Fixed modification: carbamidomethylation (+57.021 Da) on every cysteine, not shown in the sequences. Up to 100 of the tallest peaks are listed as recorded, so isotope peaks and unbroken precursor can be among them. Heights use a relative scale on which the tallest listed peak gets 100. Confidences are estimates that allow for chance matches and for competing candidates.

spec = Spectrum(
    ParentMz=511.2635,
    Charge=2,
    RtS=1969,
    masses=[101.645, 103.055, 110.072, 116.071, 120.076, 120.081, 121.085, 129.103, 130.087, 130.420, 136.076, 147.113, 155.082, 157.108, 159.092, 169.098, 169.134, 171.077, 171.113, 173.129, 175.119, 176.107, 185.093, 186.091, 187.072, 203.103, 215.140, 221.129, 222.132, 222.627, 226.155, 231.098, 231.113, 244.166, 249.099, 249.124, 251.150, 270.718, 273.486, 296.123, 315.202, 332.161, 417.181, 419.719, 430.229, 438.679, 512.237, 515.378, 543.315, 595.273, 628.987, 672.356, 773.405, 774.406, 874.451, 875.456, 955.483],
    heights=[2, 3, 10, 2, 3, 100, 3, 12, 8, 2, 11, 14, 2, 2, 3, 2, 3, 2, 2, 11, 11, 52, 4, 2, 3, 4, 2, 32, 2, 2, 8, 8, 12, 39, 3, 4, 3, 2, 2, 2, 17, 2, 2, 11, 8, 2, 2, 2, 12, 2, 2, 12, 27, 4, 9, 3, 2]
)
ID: FTTEIDAPK
Confidence: 0.99
Also possible: none
Formula: C46H72N10O16
Calculated mass: 1020.5128 Da
Error: -0.3 ppm
Share of listed intensity explained: 68%
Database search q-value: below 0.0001
Source protein: Tenascin-R (TNR, Q92752)
Organism: Homo sapiens
Peptide ends: one end was not made by the enzyme
Fragment assignments:
m/z 147.113: y1
m/z 244.166: y2
m/z 315.202: y3
m/z 430.229: y4
m/z 543.315: y5
m/z 672.356: y6
m/z 773.405: y7
m/z 874.451: y8
m/z 249.124: b2
m/z 129.103: y1-H2O
m/z 130.087: y1-NH3
m/z 226.155: y2-H2O
m/z 231.113: b2-H2O
m/z 332.161: b3-H2O
m/z 221.129: a2
m/z 169.098: int AP
m/z 185.093: int TT-H2O
m/z 187.072: int DA
m/z 203.103: int TT
m/z 231.098: int TE
m/z 120.081: imm. F
m/z 121.085: imm. F 13C
m/z 222.132: a2 13C
m/z 774.406: y7 13C
m/z 875.456: y8 13C

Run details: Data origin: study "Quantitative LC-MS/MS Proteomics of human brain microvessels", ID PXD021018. The sample derives from Homo sapiens. Label-free quantitative proteomics of microvessels isolated from human brain samples to measure drug-metabolizing enzymes, transporters and other proteins for use in physiologically based pharmacokinetic models. The samples are individual donor brains. Conditions of this sample: material: brain microvessels; extract: tryptic peptides (FASP). For digestion, trypsin was used. Precursors were fragmented using HCD; instrument: Q Exactive HF.